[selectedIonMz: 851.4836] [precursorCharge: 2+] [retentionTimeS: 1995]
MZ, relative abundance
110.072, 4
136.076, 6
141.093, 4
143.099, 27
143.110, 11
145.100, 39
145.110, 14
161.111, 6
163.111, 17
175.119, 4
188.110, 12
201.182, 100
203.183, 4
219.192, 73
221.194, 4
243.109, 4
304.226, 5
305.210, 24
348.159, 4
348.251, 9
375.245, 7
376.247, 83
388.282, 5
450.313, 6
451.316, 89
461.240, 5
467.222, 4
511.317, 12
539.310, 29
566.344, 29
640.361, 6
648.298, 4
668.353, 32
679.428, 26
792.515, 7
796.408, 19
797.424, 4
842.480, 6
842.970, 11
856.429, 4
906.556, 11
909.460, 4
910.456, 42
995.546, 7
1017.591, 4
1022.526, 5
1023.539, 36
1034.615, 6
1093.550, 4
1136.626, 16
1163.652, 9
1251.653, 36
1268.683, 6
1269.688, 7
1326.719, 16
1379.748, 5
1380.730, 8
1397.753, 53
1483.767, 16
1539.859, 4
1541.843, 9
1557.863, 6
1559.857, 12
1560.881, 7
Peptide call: [iTRAQ8plex]-AYEQNIIDK[iTRAQ8plex]
Estimated confidence: 0.99
Modifications: an iTRAQ 8-plex tag on the N-terminus and an iTRAQ 8-plex tag on K9 | Elemental formula: C62[13C]14H124N18[15N]2O23 | Error: -1.9 ppm | Matched intensity: 53% | Bonds covered: 8 of 8 | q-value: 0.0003 | Source protein: Prophenoloxidase activating enzyme (ppae, K7WDM8) | Species: Penaeus vannamei
Fragment matches:
imm(Y): 136.076
int QN: 243.109
whole tag: 305.210
a1: 348.251
b1: 376.247
y1: 451.316
a2: 511.317
b2: 539.310
y2: 566.344
a3: 640.361
b3: 668.353
y3: 679.428
y4: 792.515
b4: 796.408
prec-H2O²⁺: 842.480
prec-NH3²⁺: 842.970
y5: 906.556
b5: 910.456
a6: 995.546
y6-NH3: 1017.591
b6: 1023.539
y6: 1034.615
b7: 1136.626
y7: 1163.652
b8: 1251.653
y8: 1326.719

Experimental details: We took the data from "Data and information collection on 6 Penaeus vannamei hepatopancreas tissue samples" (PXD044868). Organism(s): Penaeus vannamei. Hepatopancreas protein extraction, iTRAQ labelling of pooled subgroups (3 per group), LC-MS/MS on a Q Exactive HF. Experimental condition: material: hepatopancreas; treatment: white spot syndrome virus infection; time: 12 h post infection. Digested with trypsin. Acquisition was done on Q Exactive HF.